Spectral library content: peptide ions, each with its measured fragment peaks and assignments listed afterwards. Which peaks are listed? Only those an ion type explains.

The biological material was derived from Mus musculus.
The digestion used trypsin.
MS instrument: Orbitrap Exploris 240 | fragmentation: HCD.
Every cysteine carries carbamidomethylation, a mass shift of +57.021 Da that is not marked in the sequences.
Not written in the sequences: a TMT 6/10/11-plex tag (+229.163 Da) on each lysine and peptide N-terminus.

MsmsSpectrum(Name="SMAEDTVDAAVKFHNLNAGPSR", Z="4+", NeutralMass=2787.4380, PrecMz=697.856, mass=[110.070, 120.079, 173.126, 175.116, 199.068, 201.120, 217.079, 230.166, 317.197, 342.172, 399.193, 416.219, 448.235, 487.254, 491.277, 519.272, 528.363, 584.268, 599.399, 601.295, 648.312, 714.377, 735.401, 763.337, 784.931, 811.394, 820.452, 820.953, 828.418, 836.387, 838.935, 846.373, 847.458, 855.970, 864.383, 904.975, 913.482, 963.015, 963.450, 963.520, 965.473, 1078.473, 1112.542, 1220.549], i=[513, 142, 128, 187, 87, 65, 75, 561, 88, 99, 75, 98, 186, 115, 73, 391, 62, 74, 94, 296, 481, 247, 198, 999, 153, 61, 145, 245, 442, 68, 122, 350, 61, 258, 625, 59, 427, 62, 70, 82, 218, 236, 149, 82], label=["Imm-H", "Imm-F", "int. TV-CO", "y1+", "int. DT-H2O", "int. TV", "int. DT", "cleaved tag", "b1+", "y3-NH3+", "y4-NH3+", "y4+", "b2+", "y5+", "a3+", "b3+", "int. AVK", "y6-NH3+", "int. AAVK", "y6+", "b4+", "y7+", "y11++", "b5+", "y12++", "y8-NH3+", "y13++", "y13++ isotope", "y8+", "a6+", "b12++", "b6-H2O+", "y14-NH3++", "y14++", "b6+", "y15-NH3++", "y15++", "y16++", "b7+", "y16++ isotope", "y9+", "b8+", "y10+", "b10+"])
How sure: near certain

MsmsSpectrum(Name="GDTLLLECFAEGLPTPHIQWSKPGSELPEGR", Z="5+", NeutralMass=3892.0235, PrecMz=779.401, mass=[110.070, 120.079, 133.041, 143.116, 171.110, 201.084, 230.166, 232.137, 235.115, 243.130, 258.104, 280.107, 308.101, 379.138, 458.228, 503.259, 571.310, 588.346, 616.340, 683.024, 683.359, 693.373, 701.428, 729.422, 749.056, 786.407, 841.926, 842.503, 850.437, 906.979, 907.479, 941.453, 971.545, 975.506, 1024.032, 1123.082, 1131.572, 1385.736], i=[82, 470, 177, 83, 59, 73, 163, 139, 246, 57, 127, 97, 72, 53, 77, 110, 100, 121, 586, 113, 192, 84, 95, 999, 59, 173, 111, 325, 261, 200, 286, 285, 316, 136, 296, 164, 88, 57], label=["Imm-H", "Imm-F", "Imm-C(cam)", "int. GL-CO", "int. GL", "int. AE", "cleaved tag", "y2+", "int. PH", "int. LE", "int. AEG", "int. CF-CO", "int. CF", "int. CFA", "y4+", "b3+", "y5+", "a4+", "b4+", "y16+++", "y16+++ isotope", "y11++", "a5+", "b5+", "y18+++", "y12++", "y13-NH3++", "b6+", "y13++", "y14++", "y14++ isotope", "y9+", "b7+", "y15++", "y16++", "y18++", "b8+", "y11+"])
How sure: near certain

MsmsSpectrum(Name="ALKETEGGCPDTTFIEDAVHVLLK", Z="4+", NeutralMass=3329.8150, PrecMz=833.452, mass=[110.070, 120.079, 185.089, 209.136, 213.084, 230.166, 237.131, 296.119, 314.129, 376.270, 419.783, 450.793, 489.352, 565.836, 594.346, 602.434, 622.856, 701.500, 702.869, 808.907, 838.557, 850.425, 859.430, 900.948, 909.954, 937.625, 974.480, 983.486, 1040.028, 1104.548, 1123.685, 1130.661, 1162.061, 1197.579, 1244.706, 1252.726, 1376.742, 1404.730], i=[862, 384, 47, 205, 108, 264, 218, 80, 49, 478, 138, 50, 448, 108, 61, 999, 147, 655, 652, 471, 424, 127, 205, 465, 396, 74, 116, 264, 124, 59, 60, 52, 203, 101, 49, 65, 50, 113], label=["Imm-H", "Imm-F", "int. PD-CO", "int. VH-CO", "int. PD", "cleaved tag", "int. VH", "int. PDT-H2O", "int. PDT", "y1+", "y5++", "b4++", "y2+", "b6++", "b7++", "y3+", "b8++", "y4+", "b9++", "b11++", "y5+", "b12-H2O++", "b12++", "b13-H2O++", "b13++", "y6+", "b14-H2O++", "b14++", "b15++", "b16++", "y8+", "b6+", "b17++", "b18++", "b8+", "y9+", "a9+", "b9+"])
How sure: near certain

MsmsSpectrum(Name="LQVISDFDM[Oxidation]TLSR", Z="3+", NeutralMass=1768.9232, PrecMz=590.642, mass=[120.079, 175.116, 203.063, 230.166, 245.120, 262.147, 315.255, 343.249, 375.229, 443.311, 458.264, 465.154, 471.305, 476.275, 542.378, 559.310, 570.373, 623.309, 674.334, 683.456, 738.331, 821.400, 885.395, 885.512, 936.427, 1023.455], i=[494, 105, 33, 212, 53, 117, 59, 200, 89, 88, 45, 42, 999, 109, 259, 211, 787, 72, 242, 91, 88, 128, 44, 131, 93, 242], label=["Imm-F", "y1+", "int. SD", "cleaved tag", "y2-NH3+", "y2+", "a1+", "b1+", "y3+", "a2+", "y4-H2O+", "int. SDFD", "b2+", "y4+", "a3+", "y5-CH4SO+", "b3+", "y5+", "y6-CH4SO+", "b4+", "y6+", "y7-CH4SO+", "y7+", "b6+", "y8-CH4SO+", "y9-CH4SO+"])
How sure: near certain